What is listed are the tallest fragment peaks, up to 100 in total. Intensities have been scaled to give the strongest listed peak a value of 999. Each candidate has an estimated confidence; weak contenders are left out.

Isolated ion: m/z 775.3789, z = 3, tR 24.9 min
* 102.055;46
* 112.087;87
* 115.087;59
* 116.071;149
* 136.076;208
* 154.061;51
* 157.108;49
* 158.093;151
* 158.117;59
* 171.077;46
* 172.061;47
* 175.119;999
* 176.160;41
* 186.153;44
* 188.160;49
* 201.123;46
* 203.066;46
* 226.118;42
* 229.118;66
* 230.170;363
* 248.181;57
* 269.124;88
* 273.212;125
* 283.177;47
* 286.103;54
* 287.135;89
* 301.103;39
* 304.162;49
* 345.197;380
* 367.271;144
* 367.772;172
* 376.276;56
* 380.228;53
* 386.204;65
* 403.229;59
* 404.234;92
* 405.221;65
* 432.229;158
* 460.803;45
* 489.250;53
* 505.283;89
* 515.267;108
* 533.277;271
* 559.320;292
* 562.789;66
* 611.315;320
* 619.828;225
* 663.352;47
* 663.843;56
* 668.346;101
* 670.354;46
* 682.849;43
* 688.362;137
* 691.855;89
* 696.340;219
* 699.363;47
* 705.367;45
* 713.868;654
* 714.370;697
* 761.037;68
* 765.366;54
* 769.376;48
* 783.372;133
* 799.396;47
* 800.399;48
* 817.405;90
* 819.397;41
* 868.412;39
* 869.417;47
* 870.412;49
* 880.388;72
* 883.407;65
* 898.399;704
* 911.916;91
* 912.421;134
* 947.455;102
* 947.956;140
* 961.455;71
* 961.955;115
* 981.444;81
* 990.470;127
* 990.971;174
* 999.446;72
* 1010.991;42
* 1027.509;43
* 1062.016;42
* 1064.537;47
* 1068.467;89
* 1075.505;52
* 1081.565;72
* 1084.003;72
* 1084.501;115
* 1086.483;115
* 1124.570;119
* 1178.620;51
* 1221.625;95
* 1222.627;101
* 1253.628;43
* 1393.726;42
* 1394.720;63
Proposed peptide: (tmt)-DSTYSDTSPPAREEGVVER, secure, 99%
PTMs: a TMT 6/10/11-plex tag on the N-terminus
Molecular formula: C94[13C]4H155N26[15N]O38
Bond coverage: 15 of 18
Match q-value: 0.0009
Protein match: Voltage-gated potassium channel KCNC4 (Kcnc4, Q8R1C0)
Position in protein: 521-539
Taxon: Mus musculus
Fragment matches:
immonium E 102.055
immonium R-NH3 112.087
immonium Y 136.076
y1-H2O 157.108
y1-NH3 158.093
y1 175.119
int VE-CO 201.123
int SD 203.066
int VE 229.118
intact tag 230.170
y2-NH3 287.135
y2 304.162
b1 345.197
y3-NH3 386.204
y3 403.229
a2 404.234
b2 432.229
a3 505.283
b3-H2O 515.267
b3 533.277
y5 559.320
y10-NH3++ 562.789
y11-NH3++ 611.315
y11++ 619.828
a4 668.346
y6-H2O 670.354
y6 688.362
b4 696.340
y13++ 713.868
y13++ M+1 714.370
b5-H2O 765.366
p-H2O+++ 769.376
b5 783.372
y7-H2O 799.396
y7-H2O M+1 800.399
y7 817.405
b6-H2O 880.388
b14++ 883.407
b6 898.399
b15++ 911.916
b15++ M+1 912.421
b16++ 961.455
b16++ M+1 961.955
b7-H2O 981.444
y18++ 990.470
y18++ M+1 990.971
b7 999.446
b17++ 1010.991
y9-NH3 1027.509
b8-H2O 1068.467
b18++ 1075.505
b8 1086.483
y10-NH3 1124.570
y11-NH3 1221.625
y11-NH3 M+1 1222.627

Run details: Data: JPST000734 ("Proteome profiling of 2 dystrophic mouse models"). Species of origin: Mus musculus. The sample: strain: C57BL/6 background; material: tibialis anterior muscle; health: mixed: healthy and Duchenne muscular dystrophy models; time: 80 weeks of age; multiplexed genotypes: wild type, mdx, mdx52 (3 mice each); fraction: IEF fraction 22. Digestion was done with trypsin. The measurements used Q Exactive as the mass spectrometer and HCD for fragmentation.